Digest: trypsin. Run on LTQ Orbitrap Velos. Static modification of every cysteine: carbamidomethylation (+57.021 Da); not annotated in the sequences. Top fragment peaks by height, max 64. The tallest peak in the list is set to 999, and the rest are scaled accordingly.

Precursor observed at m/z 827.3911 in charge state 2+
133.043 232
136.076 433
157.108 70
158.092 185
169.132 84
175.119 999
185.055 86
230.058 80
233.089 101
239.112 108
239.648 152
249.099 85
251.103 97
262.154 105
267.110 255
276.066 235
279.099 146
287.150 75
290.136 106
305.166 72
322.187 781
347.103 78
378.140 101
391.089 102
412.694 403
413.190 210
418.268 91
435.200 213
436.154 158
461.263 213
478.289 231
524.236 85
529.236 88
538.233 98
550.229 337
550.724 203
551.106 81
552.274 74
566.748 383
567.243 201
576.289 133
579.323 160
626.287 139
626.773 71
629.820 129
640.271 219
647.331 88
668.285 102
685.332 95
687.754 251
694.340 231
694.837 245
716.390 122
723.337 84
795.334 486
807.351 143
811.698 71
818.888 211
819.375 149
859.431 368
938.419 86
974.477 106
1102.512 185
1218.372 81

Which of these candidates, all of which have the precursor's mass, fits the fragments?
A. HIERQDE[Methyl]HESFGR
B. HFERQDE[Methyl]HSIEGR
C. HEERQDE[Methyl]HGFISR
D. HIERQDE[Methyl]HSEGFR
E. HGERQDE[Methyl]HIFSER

C.

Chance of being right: 0.90
Fragment assignments:
y1 175.119
b6 795.334
b9^2+ 566.748
y7 859.431
b2 267.110
y11^2+ isotope 694.837
y11^2+ 694.340
b10^2+ 640.271
p-17^2+ 818.888
y1-17 158.092
y9 1102.512
y5 579.323
y10^2+ 629.820
y6 716.390
a2 239.112
y8 974.477
y2 262.154
b3-18 378.140
b8^2+ 538.233
y11-18^2+ 685.332
b8-18^2+ 529.236
b2-18 249.099
y1-18 157.108